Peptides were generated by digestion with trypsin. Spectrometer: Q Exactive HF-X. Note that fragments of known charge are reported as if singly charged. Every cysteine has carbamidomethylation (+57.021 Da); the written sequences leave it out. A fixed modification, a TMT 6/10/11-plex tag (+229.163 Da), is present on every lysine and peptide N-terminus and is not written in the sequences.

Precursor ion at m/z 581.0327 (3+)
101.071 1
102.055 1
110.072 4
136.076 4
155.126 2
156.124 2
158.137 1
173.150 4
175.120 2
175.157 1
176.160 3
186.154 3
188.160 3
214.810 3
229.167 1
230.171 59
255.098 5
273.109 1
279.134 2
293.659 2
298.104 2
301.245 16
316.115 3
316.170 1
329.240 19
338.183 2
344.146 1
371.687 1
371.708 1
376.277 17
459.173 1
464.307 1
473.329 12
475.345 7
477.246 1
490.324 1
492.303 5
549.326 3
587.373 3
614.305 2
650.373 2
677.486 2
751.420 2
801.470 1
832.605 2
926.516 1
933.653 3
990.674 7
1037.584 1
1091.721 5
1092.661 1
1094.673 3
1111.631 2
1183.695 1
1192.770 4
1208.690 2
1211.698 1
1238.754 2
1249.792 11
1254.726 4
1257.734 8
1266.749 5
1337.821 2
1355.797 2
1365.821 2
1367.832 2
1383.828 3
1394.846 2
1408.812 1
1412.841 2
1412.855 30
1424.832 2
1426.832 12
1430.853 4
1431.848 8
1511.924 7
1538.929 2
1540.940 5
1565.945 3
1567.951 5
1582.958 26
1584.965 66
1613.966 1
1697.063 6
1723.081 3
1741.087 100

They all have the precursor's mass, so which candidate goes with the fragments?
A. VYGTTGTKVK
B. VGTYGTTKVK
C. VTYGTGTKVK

A, peptide VYGTTGTKVK.

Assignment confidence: near certain
Fragment annotation:
  1741.087 precursor
  230.171 cleaved tag
  1412.855 y9
  329.240 b1
  376.277 y1
  301.245 a1
  1249.792 y8
  990.674 y5
  475.345 y2
  492.303 b2
  1091.721 y6
  1266.749 b8
  1192.770 y7
  136.076 imm(Y)
  549.326 b3
  933.653 y4
  1365.821 b9
  650.373 b4
  832.605 y3
  1337.821 a9
  1238.754 a8
  751.420 b5
  1394.846 y9-H2O
  464.307 a2